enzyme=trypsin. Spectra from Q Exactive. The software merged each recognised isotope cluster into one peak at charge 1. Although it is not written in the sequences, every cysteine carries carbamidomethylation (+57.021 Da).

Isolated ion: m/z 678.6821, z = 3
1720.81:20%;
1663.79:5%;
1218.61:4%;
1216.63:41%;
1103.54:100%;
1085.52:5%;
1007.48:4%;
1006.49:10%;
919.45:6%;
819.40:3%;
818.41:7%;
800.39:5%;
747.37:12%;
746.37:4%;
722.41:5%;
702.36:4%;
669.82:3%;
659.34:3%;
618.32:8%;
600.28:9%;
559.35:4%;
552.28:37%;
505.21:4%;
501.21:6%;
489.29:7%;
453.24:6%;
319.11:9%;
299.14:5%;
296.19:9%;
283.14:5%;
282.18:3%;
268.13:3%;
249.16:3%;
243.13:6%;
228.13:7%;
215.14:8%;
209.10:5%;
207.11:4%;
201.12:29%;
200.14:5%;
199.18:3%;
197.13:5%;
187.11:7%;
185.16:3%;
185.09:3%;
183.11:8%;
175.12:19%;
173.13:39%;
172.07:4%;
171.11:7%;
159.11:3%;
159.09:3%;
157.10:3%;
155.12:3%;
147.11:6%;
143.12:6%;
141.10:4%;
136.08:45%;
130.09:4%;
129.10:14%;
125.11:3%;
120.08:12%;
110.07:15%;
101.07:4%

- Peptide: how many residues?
  Residue count: 19.

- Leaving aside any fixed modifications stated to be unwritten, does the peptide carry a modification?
  Yes. Mods: oxidation on M7.

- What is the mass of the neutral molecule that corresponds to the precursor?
  A neutral mass of 2033.024 Da follows from (m/z − 1.00728) × 3.

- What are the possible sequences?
  LSLGGGM[+15.9949]SVLPSTAEEWKR - firm

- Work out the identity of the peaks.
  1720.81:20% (y16);
1663.79:5% (y15);
1218.61:4% (?);
1216.63:41% (b13);
1103.54:100% (y9);
1085.52:5% (y9-H2O);
1007.48:4% (?);
1006.49:10% (y8);
919.45:6% (y7);
819.40:3% (?);
818.41:7% (b9);
800.39:5% (b9-H2O);
747.37:12% (y5);
746.37:4% (?);
722.41:5% (?);
702.36:4% (?);
669.82:3% (?);
659.34:3% (?);
618.32:8% (?);
600.28:9% (?);
559.35:4% (?);
552.28:37% (y9++);
505.21:4% (?);
501.21:6% (?);
489.29:7% (y3);
453.24:6% (?);
319.11:9% (internal GGGM[+15.9949]);
299.14:5% (?);
296.19:9% (b3-H2O);
283.14:5% (?);
282.18:3% (?);
268.13:3% (?);
249.16:3% (?);
243.13:6% (?);
228.13:7% (internal LGG);
215.14:8% (?);
209.10:5% (?);
207.11:4% (?);
201.12:29% (b2);
200.14:5% (?);
199.18:3% (?);
197.13:5% (?);
187.11:7% (internal SV);
185.16:3% (?);
185.09:3% (internal PS);
183.11:8% (b2-H2O);
175.12:19% (y1);
173.13:39% (a2);
172.07:4% (internal GGG);
171.11:7% (internal LG);
159.11:3% (internal SV-CO);
159.09:3% (Imm-W);
157.10:3% (internal PS-CO);
155.12:3% (?);
147.11:6% (?);
143.12:6% (internal LG-CO);
141.10:4% (?);
136.08:45% (?);
130.09:4% (?);
129.10:14% (?);
125.11:3% (?);
120.08:12% (?);
110.07:15% (?);
101.07:4% (?)

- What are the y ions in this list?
  y1, y3, y5, y7, y8, y9, y15 and y16.

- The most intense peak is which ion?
  m/z 1103.54, ion y9, the last 9 residues (PSTAEEWKR), charge 1+.